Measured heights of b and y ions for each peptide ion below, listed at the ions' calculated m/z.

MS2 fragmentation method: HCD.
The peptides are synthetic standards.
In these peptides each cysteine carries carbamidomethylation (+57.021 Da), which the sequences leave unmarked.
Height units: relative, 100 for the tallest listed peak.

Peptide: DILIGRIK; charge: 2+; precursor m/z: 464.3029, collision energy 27
BEGIN PEAKS
147.11|3% = y1;
229.12|66% = b2;
293.71|3% = y5^2;
342.20|38% = b3;
350.25|61% = y6^2;
406.79|8% = y7^2;
416.30|2% = y3;
473.32|73% = y4;
586.40|93% = y5;
668.41|2% = b6;
699.49|100% = y6;
781.49|3% = b7
END PEAKS

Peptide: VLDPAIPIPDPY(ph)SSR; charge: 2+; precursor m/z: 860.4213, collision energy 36
BEGIN PEAKS
175.12|7% = y1;
213.16|6% = b2;
328.19|9% = b3;
425.24|3% = b4;
451.18|6% = y7^2;
496.28|14% = b5;
609.36|8% = b6;
689.27|100% = y5;
901.35|27% = y7;
1014.43|3% = y8;
1111.48|56% = y9
END PEAKS

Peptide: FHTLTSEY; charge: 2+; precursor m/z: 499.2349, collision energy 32
BEGIN PEAKS
182.08|100% = y1;
285.13|44% = b2;
311.12|1% = y2;
386.18|25% = b3;
499.27|5% = b4;
600.31|8% = b5;
687.35|7% = b6;
816.39|7% = b7
END PEAKS

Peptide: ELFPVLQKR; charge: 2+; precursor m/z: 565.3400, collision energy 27
BEGIN PEAKS
175.12|3% = y1;
243.13|46% = b2;
303.21|2% = y2;
370.74|60% = y6^2;
390.20|8% = b3;
431.27|5% = y3;
444.28|61% = y7^2;
500.82|3% = y8^2;
544.36|11% = y4;
643.42|8% = y5;
740.48|100% = y6;
887.55|16% = y7
END PEAKS

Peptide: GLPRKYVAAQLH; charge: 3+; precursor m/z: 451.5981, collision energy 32
BEGIN PEAKS
156.08|100% = y1;
171.11|16% = b2;
269.16|30% = y2;
358.22|14% = b6^2;
397.22|5% = y3;
407.75|5% = b7^2;
424.27|2% = b4;
443.27|2% = b8^2;
468.26|21% = y4;
478.79|1% = b9^2;
539.29|41% = y5;
542.82|2% = b10^2;
543.31|3% = y9^2;
552.36|15% = b5;
591.84|98% = y10^2;
599.36|2% = b11^2;
638.36|10% = y6;
715.42|21% = b6;
801.43|2% = y7;
814.49|2% = b7;
929.52|2% = y8;
956.57|2% = b9;
1084.63|2% = b10
END PEAKS

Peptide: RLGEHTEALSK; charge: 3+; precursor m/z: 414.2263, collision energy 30
BEGIN PEAKS
147.11|23% = y1;
234.14|31% = y2;
270.19|1% = b2;
274.16|2% = y5^2;
297.16|34% = b5^2;
324.68|18% = y6^2;
327.21|5% = b3;
347.23|7% = y3;
347.69|25% = b6^2;
393.21|4% = y7^2;
412.21|62% = b7^2;
418.27|15% = y4;
447.73|100% = b8^2;
456.26|67% = b4;
504.27|9% = b9^2;
547.31|15% = y5;
547.78|7% = b10^2;
593.32|21% = b5;
648.36|23% = y6;
823.41|5% = b7;
894.44|11% = b8
END PEAKS

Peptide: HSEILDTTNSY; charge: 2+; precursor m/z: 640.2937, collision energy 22
BEGIN PEAKS
182.08|34% = y1;
225.10|3% = b2;
269.11|63% = y2;
354.14|5% = b3;
383.16|14% = y3;
398.70|6% = b7^2;
449.22|4% = b8^2;
484.20|7% = y4;
506.24|5% = b9^2;
549.76|100% = b10^2;
580.31|37% = b5;
585.25|7% = y5;
695.34|36% = b6;
700.28|6% = y6;
796.38|35% = b7;
813.36|6% = y7;
897.43|42% = b8;
1011.47|62% = b9;
1098.51|34% = b10
END PEAKS

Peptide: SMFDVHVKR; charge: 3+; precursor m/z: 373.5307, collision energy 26
BEGIN PEAKS
175.12|7% = y1;
219.08|6% = b2;
270.17|9% = y4^2;
303.21|4% = y2;
319.71|26% = y5^2;
377.22|15% = y6^2;
402.28|10% = y3;
450.76|100% = y7^2;
516.28|11% = y8^2;
539.34|13% = y4;
638.41|5% = y5;
753.44|5% = y6
END PEAKS

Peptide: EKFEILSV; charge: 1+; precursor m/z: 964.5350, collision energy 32
BEGIN PEAKS
205.12|14% = y2;
258.14|69% = b2;
405.21|62% = b3;
534.26|100% = b4;
647.34|85% = b5;
760.42|60% = b6;
847.46|34% = b7
END PEAKS